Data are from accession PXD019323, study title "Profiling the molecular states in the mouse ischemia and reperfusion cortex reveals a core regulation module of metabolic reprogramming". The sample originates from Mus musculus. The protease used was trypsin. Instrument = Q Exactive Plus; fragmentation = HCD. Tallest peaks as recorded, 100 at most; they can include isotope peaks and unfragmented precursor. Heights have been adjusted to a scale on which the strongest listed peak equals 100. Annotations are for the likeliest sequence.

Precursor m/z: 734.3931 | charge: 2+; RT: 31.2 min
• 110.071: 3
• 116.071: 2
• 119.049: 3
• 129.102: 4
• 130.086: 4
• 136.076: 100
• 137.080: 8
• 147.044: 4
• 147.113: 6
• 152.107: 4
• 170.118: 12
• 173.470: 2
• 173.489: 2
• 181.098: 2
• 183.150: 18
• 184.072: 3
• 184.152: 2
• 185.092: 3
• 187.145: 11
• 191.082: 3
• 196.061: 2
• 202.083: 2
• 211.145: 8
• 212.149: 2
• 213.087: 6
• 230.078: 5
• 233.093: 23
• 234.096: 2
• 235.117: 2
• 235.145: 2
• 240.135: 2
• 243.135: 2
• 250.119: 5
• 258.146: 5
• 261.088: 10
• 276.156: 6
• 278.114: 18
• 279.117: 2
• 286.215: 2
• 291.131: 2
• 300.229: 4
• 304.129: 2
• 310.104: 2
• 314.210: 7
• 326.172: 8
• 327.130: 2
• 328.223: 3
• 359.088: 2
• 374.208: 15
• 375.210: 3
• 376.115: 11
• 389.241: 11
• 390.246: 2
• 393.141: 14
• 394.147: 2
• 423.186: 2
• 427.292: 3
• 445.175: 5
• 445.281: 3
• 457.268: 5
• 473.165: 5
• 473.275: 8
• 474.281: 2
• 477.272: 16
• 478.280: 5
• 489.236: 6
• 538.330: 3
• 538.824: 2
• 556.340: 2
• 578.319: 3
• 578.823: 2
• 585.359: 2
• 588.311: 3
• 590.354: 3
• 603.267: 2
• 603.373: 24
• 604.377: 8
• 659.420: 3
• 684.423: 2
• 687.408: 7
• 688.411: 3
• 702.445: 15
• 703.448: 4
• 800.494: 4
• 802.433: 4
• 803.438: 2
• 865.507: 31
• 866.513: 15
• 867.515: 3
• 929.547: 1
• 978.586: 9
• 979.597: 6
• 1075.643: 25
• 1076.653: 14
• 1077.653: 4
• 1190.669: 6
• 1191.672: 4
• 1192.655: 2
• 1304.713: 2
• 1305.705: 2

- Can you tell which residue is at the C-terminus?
  That is lysine (K).

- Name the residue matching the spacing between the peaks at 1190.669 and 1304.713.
  The residue matching the gap of 114.044 is asparagine (N), residue mass 114.043.

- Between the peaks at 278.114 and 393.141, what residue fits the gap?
  It works out to 115.027, which fits aspartate (D) (residue mass 115.027).

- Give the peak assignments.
  147.11 [y1], 276.16 [y2], 389.24 [y3], 603.37 [y4], 702.45 [y5], 865.51 [y6], 978.59 [y7], 1075.64 [y8], 538.33 [y8++], 1190.67 [y9], 1304.71 [y10], 278.11 [b2], 393.14 [b3], 129.10 [y1-H2O], 130.09 [y1-NH3], 258.15 [y2-H2O], 585.36 [y4-H2O], 261.09 [b2-NH3], 376.12 [b3-NH3], 473.17 [b4-NH3], 250.12 [a2], 183.15 [int(PI-CO)], 185.09 [int(DP-CO)], 202.08 [int(ND-CO)], 211.15 [int(PI)], 213.09 [int(DP)], 230.08 [int(ND)], 243.14 [int(LE)], 286.22 [int(VK[+86.0368]-CO)], 300.23 [int(K[+86.0368]L-CO)], 314.21 [int(VK[+86.0368])], 326.17 [int(DPI)], 327.13 [int(NDP)], 328.22 [int(K[+86.0368]L)], 374.21 [int(PIY)], 427.29 [int(VK[+86.0368]L)], 457.27 [int(K[+86.0368]LE)], 473.28 [int(PIYV)], 477.27 [int(YVK[+86.0368])], 489.24 [int(DPIY)], 590.35 [int(IYVK[+86.0368])], 687.41 [int(PIYVK[+86.0368])], 800.49 [int(PIYVK[+86.0368]L)], 136.08 [imm(Y)], 137.08 [imm(Y) isotope], 184.15 [int(PI-CO) isotope], 212.15 [int(PI) isotope], 279.12 [b2 isotope], 375.21 [int(PIY) isotope], 390.25 [y3 isotope], 394.15 [b3 isotope], 474.28 [int(PIYV) isotope], 478.28 [int(YVK[+86.0368]) isotope], 604.38 [y4 isotope], 688.41 [int(PIYVK[+86.0368]) isotope], 703.45 [y5 isotope], 866.51 [y6 isotope], 867.52 [y6 2nd isotope], 979.60 [y7 isotope], 1076.65 [y8 isotope], 1077.65 [y8 2nd isotope], 1191.67 [y9 isotope], 1305.71 [y10 isotope]

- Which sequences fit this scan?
  YNDPIYVK[+86.0368]LEK [90%]

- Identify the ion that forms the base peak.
  Assignment for m/z 136.076: imm(Y), i.e. the immonium ion of tyrosine.

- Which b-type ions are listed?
  b2 and b3.

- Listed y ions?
  y1, y2, y3, y4, y5, y6, y7, y8, y9 and y10.